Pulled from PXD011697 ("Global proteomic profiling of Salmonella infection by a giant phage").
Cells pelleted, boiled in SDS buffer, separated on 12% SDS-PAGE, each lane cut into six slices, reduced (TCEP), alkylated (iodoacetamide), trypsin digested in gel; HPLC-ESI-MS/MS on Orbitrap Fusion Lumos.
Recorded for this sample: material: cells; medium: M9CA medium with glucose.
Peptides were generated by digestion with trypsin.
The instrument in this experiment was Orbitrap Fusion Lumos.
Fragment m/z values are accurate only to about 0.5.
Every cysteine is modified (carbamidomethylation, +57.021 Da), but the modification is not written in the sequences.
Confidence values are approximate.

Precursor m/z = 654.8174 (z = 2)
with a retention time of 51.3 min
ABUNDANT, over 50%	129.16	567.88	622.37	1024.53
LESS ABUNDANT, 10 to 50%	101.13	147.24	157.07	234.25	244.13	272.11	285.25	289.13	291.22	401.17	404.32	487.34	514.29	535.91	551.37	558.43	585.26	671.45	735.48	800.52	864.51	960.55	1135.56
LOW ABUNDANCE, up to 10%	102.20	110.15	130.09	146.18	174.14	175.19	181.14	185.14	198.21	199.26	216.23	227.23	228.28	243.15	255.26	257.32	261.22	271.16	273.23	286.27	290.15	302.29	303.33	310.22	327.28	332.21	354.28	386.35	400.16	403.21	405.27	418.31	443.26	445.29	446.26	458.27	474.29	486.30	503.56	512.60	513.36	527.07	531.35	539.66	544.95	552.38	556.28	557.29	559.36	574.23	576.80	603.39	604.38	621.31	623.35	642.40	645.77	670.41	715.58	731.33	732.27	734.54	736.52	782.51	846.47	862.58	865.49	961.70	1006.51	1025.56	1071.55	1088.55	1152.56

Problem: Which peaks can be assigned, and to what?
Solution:
- y1 +K, 147.24
- y2 +S, 234.25
- y3 +G, 291.22
- y4 +I, 404.32
- y5 +M[Oxidation], 551.37
- y6 +A, 622.37
- y7 +L, 735.48
- y8 +E, 864.51
- y9 +C, 1024.53
- y10 +Q, 1152.56
- y10^2, 576.80
- b2 +GV, 157.07
- b3 +Q, 285.25
- b4 +C, 445.29
- b5 +E, 574.23
- y2-18, 216.23
- y4-18, 386.35
- y8-18, 846.47
- y9-18, 1006.51
- y10-17, 1135.56
- b5-18, 556.28
- b6-17, 670.41
- a2, 129.16
- y4 13C, 405.27
- b4 13C, 446.26
- y5 13C, 552.38
- y6 13C, 623.35
- y7 13C, 736.52
- y8 13C, 865.49
- y9 13C, 1025.56

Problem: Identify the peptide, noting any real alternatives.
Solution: GVQCELAM[Oxidation]IGSK (confidence 99%)